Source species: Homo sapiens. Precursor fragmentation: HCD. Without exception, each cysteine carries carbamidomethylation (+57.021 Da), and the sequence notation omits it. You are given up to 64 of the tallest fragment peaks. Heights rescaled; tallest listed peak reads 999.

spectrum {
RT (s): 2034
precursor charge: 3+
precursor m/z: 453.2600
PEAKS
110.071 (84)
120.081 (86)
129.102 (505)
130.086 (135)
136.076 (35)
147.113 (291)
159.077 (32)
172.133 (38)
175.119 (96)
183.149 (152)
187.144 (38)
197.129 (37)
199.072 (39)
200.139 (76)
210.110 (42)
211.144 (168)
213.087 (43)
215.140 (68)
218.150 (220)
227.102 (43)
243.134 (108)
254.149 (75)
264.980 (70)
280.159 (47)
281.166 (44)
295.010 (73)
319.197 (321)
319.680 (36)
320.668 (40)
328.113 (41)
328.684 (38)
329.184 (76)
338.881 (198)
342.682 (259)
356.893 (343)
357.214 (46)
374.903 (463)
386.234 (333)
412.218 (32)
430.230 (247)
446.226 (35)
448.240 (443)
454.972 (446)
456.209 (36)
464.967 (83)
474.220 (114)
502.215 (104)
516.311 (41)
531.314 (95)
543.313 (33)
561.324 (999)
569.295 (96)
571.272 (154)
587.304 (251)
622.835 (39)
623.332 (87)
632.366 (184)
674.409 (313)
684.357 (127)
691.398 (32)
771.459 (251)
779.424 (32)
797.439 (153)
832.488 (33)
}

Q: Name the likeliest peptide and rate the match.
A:
  IKDTEPLIQ[Deamidated]TAK: 90%

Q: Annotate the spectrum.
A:
- 147.113: y1
- 218.150: y2
- 319.197: y3
- 448.240: y4
- 561.324: y5
- 281.166: y5++
- 674.409: y6
- 771.459: y7
- 386.234: y7++
- 622.835: y11++
- 357.214: b3
- 587.304: b5
- 684.357: b6
- 342.682: b6++
- 797.439: b7
- 129.102: y1-H2O
- 130.086: y1-NH3
- 200.139: y2-H2O
- 430.230: y4-H2O
- 543.313: y5-H2O
- 569.295: b5-H2O
- 779.424: b7-H2O
- 183.149: PL-CO internal
- 211.144: PL internal
- 215.140: IQ[Deamidated]-CO internal
- 227.102: EP internal
- 243.134: IQ[Deamidated] internal
- 474.220: KDTE internal

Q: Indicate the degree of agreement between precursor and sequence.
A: The calculated m/z is 453.2573, so the error is +6.0 ppm.

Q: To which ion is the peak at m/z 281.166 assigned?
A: m/z 281.166, ion y5++, the last 5 residues (IQTAK), charge 2+.